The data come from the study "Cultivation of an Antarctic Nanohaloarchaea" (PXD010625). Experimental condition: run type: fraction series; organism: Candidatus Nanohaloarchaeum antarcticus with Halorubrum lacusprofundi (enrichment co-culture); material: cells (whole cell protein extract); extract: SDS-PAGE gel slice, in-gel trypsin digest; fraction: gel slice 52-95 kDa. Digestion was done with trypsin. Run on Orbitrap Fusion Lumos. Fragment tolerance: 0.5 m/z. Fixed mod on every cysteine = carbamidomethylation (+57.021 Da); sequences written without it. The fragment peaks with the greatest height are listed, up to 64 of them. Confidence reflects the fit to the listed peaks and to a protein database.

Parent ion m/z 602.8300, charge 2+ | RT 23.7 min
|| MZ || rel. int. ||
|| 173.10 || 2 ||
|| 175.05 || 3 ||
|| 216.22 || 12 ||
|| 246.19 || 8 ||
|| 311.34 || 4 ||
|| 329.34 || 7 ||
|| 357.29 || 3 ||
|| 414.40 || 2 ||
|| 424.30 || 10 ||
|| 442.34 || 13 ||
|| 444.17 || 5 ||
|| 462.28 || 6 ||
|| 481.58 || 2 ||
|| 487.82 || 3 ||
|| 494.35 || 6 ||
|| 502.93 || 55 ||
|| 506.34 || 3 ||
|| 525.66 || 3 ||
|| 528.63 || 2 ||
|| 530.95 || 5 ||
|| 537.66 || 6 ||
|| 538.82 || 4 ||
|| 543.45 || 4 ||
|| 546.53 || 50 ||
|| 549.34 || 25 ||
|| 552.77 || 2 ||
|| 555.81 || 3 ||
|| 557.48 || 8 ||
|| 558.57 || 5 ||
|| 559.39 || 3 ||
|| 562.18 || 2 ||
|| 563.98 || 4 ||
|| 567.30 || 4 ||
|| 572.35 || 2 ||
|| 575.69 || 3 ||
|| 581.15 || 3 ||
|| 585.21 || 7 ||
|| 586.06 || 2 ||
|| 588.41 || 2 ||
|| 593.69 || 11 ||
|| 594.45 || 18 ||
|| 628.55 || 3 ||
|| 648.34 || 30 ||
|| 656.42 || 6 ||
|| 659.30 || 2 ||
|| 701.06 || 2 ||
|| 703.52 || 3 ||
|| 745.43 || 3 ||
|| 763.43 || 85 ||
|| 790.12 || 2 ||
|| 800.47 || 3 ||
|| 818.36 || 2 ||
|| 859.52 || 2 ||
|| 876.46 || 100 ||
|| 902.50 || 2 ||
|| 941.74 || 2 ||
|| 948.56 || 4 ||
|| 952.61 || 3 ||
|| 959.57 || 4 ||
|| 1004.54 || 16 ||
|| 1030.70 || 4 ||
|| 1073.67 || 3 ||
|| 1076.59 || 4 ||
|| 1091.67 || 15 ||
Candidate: ISKLDVSSEAR
P(correct): 99%
PTMs: none
Share of listed intensity explained: 77%
Neutral mass: 1203.645 Da
Peak labels: 175.05 [y1+] | 246.19 [y2+] | 311.34 [b3-H2O+] | 329.34 [b3+] | 357.29 [y3-H2O+] | 414.40 [a4+] | 424.30 [b4-H2O+] | 442.34 [b4+] | 444.17 [y4-H2O+] | 462.28 [y4+] | 502.93 [y9++] | 546.53 [y10++] | 549.34 [y5+] | 557.48 [b5+] | 593.69 [p-H2O++] | 648.34 [y6+] | 656.42 [b6+] | 745.43 [y7-H2O+] | 763.43 [y7+] | 859.52 [y8-NH3+] | 876.46 [y8+] | 959.57 [b9+] | 1004.54 [y9+] | 1030.70 [b10+] | 1073.67 [y10-H2O+] | 1091.67 [y10+]